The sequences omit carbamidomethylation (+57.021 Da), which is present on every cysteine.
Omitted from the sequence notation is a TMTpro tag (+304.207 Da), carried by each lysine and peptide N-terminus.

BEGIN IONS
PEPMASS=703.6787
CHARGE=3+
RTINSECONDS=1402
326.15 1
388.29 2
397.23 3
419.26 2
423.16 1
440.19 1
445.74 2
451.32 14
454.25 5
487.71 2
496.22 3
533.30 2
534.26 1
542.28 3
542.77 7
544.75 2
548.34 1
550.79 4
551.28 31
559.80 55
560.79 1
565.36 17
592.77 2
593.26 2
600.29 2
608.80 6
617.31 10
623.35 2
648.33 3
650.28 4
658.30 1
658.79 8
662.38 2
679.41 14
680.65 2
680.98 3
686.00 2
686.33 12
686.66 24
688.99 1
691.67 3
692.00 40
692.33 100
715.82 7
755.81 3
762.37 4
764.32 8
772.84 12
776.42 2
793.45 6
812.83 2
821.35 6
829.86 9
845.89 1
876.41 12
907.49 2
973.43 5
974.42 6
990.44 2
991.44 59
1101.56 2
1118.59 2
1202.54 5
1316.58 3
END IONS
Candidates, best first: {"NNDNNDPNNNNNK": 0.99}
Modified residues: only the fixed ones | Calculated monoisotopic mass: 2108.0128 Da | Precursor mass error: +0.7 ppm | Bond coverage: 11 of 12 | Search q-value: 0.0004 | From protein: Subtilisin-like protease 2 (SUB2, Q8IHZ5) | Species: Plasmodium falciparum | Precursor neutral mass: 2108.014 Da | Order taken from the database: P7-N8
Fragment ions: {"y1": 451.32, "y2": 565.36, "y3": 679.41, "y4": 793.45, "y4^2": 397.23, "y5": 907.49, "y5^2": 454.25, "y7": 1118.59, "y7^2": 559.80, "y8^2": 617.31, "y12^2": 845.89, "b1": 419.26, "b2": 533.30, "b3": 648.33, "b4": 762.37, "b5": 876.41, "b6": 991.44, "b8": 1202.54, "b9": 1316.58, "y2-17": 548.34, "y3-17": 662.38, "y4-17": 776.42, "y5-17^2": 445.74, "y7-17": 1101.56, "y7-17^2": 551.28, "y8-17^2": 608.80, "b6-18": 973.43, "b6-17": 974.42, "int. PNN": 326.15, "int. PNNN": 440.19}

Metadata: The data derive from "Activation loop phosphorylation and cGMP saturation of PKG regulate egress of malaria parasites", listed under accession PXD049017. The sample was prepared from Plasmodium falciparum 3D7. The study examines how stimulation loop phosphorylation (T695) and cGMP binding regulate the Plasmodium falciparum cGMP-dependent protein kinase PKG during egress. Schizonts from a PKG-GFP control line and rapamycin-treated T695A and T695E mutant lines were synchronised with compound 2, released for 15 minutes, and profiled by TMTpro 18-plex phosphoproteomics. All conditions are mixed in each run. Recorded for this sample: strain: 3D7; material: schizonts; treatment: compound 2 for 2 h then washout for 15 min; extract: phosphopeptides (SMOAC TiO2 and Fe-NTA), high pH reversed-phase fraction; tmt mix: PKG-GFP control, pkg T695A and pkg T695E lines (rapamycin treated), 3 biological x 2 technical replicates; fraction: 4. Protein cleavage by trypsin. Mass spectrometer Orbitrap Eclipse, fragmentation CID.